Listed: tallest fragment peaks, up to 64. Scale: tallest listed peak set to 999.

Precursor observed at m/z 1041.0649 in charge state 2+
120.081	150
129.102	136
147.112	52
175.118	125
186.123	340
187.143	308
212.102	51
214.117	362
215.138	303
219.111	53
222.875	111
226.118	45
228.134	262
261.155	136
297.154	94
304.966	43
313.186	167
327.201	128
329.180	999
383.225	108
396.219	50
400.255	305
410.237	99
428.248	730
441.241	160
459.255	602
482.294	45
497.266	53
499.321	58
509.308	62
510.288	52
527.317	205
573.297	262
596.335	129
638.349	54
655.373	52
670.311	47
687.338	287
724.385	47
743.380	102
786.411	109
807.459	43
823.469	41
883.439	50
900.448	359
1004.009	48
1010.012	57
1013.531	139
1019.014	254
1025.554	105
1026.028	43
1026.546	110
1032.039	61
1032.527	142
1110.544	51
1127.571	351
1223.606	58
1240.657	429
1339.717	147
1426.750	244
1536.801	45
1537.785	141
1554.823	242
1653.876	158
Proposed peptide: TLNVVQSVLNINVNNPTNK
Assignment confidence: 99%
Calculated monoisotopic mass: 2080.1277 Da | Bond coverage: 16 of 18 | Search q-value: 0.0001 | Taxon: Mus musculus
Identified fragments:
120.081	150 (?)
129.102	136 (y1-H2O)
147.112	52 (y1)
175.118	125 (?)
186.123	340 (internal-NV-CO)
187.143	308 (a2)
212.102	51 (internal-NP)
214.117	362 (internal-NV)
215.138	303 (b2)
219.111	53 (?)
222.875	111 (?)
226.118	45 (?)
228.134	262 (internal-LN)
261.155	136 (y2)
297.154	94 (?)
304.966	43 (?)
313.186	167 (internal-NVV)
327.201	128 (internal-LNV)
329.180	999 (b3)
383.225	108 (?)
396.219	50 (?)
400.255	305 (a4)
410.237	99 (b4-H2O)
428.248	730 (b4)
441.241	160 (y4-H2O)
459.255	602 (y4)
482.294	45 (?)
497.266	53 (?)
499.321	58 (a5)
509.308	62 (b5-H2O)
510.288	52 (b5-NH3)
527.317	205 (b5)
573.297	262 (y5)
596.335	129 (?)
638.349	54 (b6-NH3)
655.373	52 (b6)
670.311	47 (y6-NH3)
687.338	287 (y6)
724.385	47 (?)
743.380	102 (?)
786.411	109 (y7)
807.459	43 (?)
823.469	41 (b8-H2O)
883.439	50 (?)
900.448	359 (y8)
1004.009	48 (?)
1010.012	57 (?)
1013.531	139 (y9)
1019.014	254 (?)
1025.554	105 (?)
1026.028	43 (?)
1026.546	110 (?)
1032.039	61 (?)
1032.527	142 (?)
1110.544	51 (y10-NH3)
1127.571	351 (y10)
1223.606	58 (?)
1240.657	429 (y11)
1339.717	147 (y12)
1426.750	244 (y13)
1536.801	45 (y14-H2O)
1537.785	141 (y14-NH3)
1554.823	242 (y14)
1653.876	158 (y15)

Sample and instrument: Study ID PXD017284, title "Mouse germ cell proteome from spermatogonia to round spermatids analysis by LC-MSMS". Sample species: Mus musculus. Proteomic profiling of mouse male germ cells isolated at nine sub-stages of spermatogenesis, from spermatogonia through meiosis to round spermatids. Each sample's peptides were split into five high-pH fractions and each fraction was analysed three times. Conditions of this sample: material: male germ cells; fraction: fraction 5. Proteolytic enzyme: trypsin. Peptides were fragmented with HCD and the spectra were recorded on Q Exactive HF.